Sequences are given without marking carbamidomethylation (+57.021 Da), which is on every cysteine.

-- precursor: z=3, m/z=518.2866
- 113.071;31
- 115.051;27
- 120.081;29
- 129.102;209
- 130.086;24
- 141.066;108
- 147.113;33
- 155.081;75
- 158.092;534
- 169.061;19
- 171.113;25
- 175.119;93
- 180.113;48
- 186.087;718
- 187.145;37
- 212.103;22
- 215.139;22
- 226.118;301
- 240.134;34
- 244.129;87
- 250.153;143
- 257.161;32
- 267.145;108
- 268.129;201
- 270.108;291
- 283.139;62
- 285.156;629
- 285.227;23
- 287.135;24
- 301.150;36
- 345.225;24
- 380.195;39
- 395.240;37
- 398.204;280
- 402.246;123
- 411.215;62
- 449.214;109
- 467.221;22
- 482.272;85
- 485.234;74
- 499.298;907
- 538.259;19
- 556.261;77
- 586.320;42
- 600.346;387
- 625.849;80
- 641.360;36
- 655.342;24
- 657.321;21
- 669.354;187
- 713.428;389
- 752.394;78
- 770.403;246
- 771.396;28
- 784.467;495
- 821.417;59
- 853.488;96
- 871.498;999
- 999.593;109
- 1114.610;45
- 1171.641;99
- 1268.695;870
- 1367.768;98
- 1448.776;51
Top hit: NAVPGDKSALTPGGLR
Estimated confidence: 0.99
Could also be: none close
Modifications: none
Monoisotopic mass: 1551.8369 Da
Mass error: +0.7 ppm
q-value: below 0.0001
Source protein: Serine hydroxymethyltransferase (SMACR_03713, A0A8S9A4H1)
Organism: Sordaria macrospora
Neutral mass: 1551.838 Da
Marked peaks: internal-GG at 115.051 | internal-PG at 155.081 | a2 at 158.092 | b2-NH3 at 169.061 | internal-AV at 171.113 | y1 at 175.119 | b2 at 186.087 | internal-LT-CO at 187.145 | internal-PGG at 212.103 | internal-LT at 215.139 | internal-DK at 244.129 | y5++ at 250.153 | a3 at 257.161 | b3-H2O at 267.145 | b3-NH3 at 268.129 | internal-PGD at 270.108 | b3 at 285.156 | internal-GDK at 301.150 | y3 at 345.225 | internal-PGDK at 398.204 | y4 at 402.246 | y5-NH3 at 482.272 | internal-PGDKS at 485.234 | y5 at 499.298 | y12++ at 586.320 | y6 at 600.346 | y13-H2O++ at 625.849 | y7 at 713.428 | y8 at 784.467 | y9-H2O at 853.488 | y9 at 871.498 | y10 at 999.593 | y12 at 1171.641 | y13 at 1268.695 | y14 at 1367.768

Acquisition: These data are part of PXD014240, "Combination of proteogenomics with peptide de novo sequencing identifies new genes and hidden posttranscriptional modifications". The specimen is from Sordaria macrospora. Sample details: strain: R19027 (wild type); genotype: wild type; genome: PRJNA391581; material: mycelium; time: 7 days; medium: BMM liquid medium; method: trypsin digestion, pH 8. Proteins were proteolysed with trypsin.